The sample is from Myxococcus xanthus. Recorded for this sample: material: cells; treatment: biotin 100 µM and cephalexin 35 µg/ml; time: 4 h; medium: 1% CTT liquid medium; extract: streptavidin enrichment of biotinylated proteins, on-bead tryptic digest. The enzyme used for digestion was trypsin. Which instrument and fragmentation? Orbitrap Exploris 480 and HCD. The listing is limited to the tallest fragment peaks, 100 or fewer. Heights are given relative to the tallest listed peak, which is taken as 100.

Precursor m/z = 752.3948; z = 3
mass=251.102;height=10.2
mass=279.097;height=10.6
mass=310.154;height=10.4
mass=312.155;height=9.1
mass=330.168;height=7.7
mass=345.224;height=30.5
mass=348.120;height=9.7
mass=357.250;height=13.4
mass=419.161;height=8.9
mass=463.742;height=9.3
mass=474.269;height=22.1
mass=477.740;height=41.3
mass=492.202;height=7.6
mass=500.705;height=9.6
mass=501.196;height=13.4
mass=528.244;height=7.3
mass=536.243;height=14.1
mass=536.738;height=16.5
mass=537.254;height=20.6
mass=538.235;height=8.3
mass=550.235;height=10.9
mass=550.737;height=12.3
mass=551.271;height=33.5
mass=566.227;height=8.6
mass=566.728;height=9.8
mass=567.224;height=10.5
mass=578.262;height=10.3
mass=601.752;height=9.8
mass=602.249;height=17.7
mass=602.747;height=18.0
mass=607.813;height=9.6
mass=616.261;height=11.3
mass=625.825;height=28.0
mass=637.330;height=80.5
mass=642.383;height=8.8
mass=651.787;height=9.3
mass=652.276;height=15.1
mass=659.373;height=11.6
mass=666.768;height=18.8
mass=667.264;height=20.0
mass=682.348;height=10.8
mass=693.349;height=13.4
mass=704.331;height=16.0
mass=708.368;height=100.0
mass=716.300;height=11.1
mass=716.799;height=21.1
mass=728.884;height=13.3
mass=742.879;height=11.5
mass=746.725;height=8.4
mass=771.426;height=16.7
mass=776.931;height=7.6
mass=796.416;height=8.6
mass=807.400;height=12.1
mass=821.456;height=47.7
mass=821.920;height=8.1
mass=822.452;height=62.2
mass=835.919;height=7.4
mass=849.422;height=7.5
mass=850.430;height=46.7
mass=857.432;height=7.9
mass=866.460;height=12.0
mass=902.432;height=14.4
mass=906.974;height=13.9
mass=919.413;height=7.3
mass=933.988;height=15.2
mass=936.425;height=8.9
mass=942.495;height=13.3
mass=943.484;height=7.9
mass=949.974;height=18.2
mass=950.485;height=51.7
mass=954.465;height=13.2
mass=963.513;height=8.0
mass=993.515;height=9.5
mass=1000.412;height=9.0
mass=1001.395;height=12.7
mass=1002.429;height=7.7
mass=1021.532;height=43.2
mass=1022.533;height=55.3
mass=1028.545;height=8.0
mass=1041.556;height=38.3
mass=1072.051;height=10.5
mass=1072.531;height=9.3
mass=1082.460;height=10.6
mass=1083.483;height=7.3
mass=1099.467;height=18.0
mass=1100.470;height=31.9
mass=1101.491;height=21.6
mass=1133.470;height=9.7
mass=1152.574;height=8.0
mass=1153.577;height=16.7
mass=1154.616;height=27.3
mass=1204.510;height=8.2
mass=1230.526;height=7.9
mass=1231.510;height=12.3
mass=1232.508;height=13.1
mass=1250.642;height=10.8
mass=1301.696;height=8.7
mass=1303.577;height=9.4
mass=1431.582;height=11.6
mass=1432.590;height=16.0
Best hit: LSEMKDIHFIGNVEGIDIPK 0.99
Modifications: none
Elemental formula: C101H163N25O31S
Monoisotopic mass: 2254.1668 Da
Matched intensity: 17%
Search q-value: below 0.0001
Protein: Phosphate acyltransferase (plsX, A0A4Y6CLB4)
Protein positions: 213-232
Species: Myxococcus xanthus
Residues whose order the peaks leave open: L1-E3, M4-D6, I7-H8, G11-N12, I16-D17, I18-K20
Ion assignments: 477.74 -> b8^2+; 1041.56 -> y10; 551.27 -> b9^2+; 949.97 -> b17^2+; 771.43 -> y7; 704.33 -> b6; 357.25 -> y3; 693.35 -> b12^2+; 954.47 -> b8; 807.40 -> b14^2+; 742.88 -> b13^2+; 607.81 -> b10^2+; 312.16 -> b3-18; 642.38 -> y6; 1301.70 -> y12; 746.73 -> precursor-17^3+; 963.51 -> y17^2+; 330.17 -> b3; 835.92 -> b15^2+
Probable co-eluting peptide: VPDSHTPDSYMAELAYEGLR, charge 3, m/z 751.02; its peaks: 345.22 -> y3; 474.27 -> y4; 536.24 -> b5; 637.33 -> y5; 708.37 -> y6; 821.46 -> y7; 1021.53 -> y9; 1099.47 -> b10; 1152.57 -> y10